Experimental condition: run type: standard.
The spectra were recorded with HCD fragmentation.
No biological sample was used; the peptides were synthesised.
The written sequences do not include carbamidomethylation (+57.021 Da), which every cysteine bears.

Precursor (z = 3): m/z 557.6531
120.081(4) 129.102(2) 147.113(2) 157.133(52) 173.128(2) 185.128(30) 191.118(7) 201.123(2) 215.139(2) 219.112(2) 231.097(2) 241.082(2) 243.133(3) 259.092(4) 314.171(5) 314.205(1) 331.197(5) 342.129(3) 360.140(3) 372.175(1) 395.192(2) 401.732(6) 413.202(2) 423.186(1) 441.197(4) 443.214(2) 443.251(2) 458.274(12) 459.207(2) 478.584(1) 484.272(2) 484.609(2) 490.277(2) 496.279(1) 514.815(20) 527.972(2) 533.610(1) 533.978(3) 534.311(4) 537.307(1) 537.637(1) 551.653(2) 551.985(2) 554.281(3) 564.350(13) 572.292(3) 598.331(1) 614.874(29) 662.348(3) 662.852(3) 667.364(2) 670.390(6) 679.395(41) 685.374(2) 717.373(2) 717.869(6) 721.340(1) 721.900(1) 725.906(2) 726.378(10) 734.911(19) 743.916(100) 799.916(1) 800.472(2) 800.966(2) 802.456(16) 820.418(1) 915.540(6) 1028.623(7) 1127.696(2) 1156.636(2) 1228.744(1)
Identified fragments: {"y1 +K": 147.113, "y3 +PS": 331.197, "y7": 802.456, "y7²⁺": 401.732, "y8 +I": 915.540, "y8²⁺": 458.274, "y9 +L": 1028.623, "y9²⁺": 514.815, "y10 +V": 1127.696, "y10²⁺": 564.350, "y11 +T": 1228.744, "y11²⁺": 614.874, "y12²⁺ +E": 679.395, "y13²⁺ +E": 743.916, "y13³⁺": 496.279, "y14³⁺ +L": 533.978, "b2 +AL": 185.128, "b3 +E": 314.171, "b4 +E": 443.214, "y1-H2O": 129.102, "y12-H2O²⁺": 670.390, "y13-H2O²⁺": 734.911, "a2": 157.133, "prec-H2O³⁺": 551.653, "int TV-CO": 173.128, "int AF-CO": 191.118, "int TV": 201.123, "int LE-CO": 215.139, "int AF": 219.112, "int ET": 231.097, "int EE-H2O": 241.082, "int LE": 243.133, "int EE": 259.092, "int TVL": 314.205, "int EET-H2O": 342.129, "int EET": 360.140, "int LEE": 372.175, "int ETVL": 443.251, "int EETV": 459.207, "F immonium": 120.081, "y14³⁺ iso1": 534.311, "prec-H2O³⁺ iso1": 551.985}
Possible identities: {"ALEETVLIPRAFPSK": 0.99}
Modified residues: none
Share of listed intensity explained: 86%
Precursor neutral mass: 1669.937 Da
Residues the ladder does not order: P9-F12, P13-S14